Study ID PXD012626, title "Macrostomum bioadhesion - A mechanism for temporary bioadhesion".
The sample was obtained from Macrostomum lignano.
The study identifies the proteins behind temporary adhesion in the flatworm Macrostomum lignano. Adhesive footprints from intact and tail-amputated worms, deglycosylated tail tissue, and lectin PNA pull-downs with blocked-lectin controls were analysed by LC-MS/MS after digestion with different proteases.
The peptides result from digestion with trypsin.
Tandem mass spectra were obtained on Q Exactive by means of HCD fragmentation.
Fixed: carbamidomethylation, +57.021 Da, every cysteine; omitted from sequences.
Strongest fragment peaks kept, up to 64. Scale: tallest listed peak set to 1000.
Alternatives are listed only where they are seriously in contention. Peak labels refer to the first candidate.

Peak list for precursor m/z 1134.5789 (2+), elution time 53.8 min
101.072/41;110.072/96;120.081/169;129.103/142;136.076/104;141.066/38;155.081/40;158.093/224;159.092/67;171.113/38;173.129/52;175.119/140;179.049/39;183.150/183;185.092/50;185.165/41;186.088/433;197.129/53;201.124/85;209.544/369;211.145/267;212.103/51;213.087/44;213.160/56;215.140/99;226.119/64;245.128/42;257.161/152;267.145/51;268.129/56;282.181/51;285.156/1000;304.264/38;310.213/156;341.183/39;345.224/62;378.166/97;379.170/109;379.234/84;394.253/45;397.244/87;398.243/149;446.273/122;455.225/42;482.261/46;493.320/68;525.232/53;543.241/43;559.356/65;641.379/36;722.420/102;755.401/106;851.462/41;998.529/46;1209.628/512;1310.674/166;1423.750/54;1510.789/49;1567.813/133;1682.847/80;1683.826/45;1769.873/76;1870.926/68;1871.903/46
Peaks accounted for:
175.119 y1
345.224 y3
446.273 y4
559.356 y5
722.420 y6
851.462 y7
998.529 y8
1209.628 y10
1310.674 y11
1423.750 y12
1510.789 y13
1567.813 y14
1682.847 y15
1769.873 y16
1870.926 y17
186.088 b2
285.156 b3
398.243 b4
267.145 b3-H2O
268.129 b3-NH3
482.261 b5-NH3
158.093 a2
257.161 a3
171.113 AV internal
173.129 SL-CO internal
185.165 VI-CO internal
197.129 IT-H2O internal
201.124 SL internal
212.103 PN internal
213.160 VI internal
215.140 IT internal
120.081 F immonium
136.076 Y immonium
Top hit: NAVITSN[Deamidated]GSLTPNFEYITGLR
Probability: 99%
Mods: deamidation on N7; Error: -0.1 ppm; Explained intensity: 64%; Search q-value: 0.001; Neutral mass: 2267.143 Da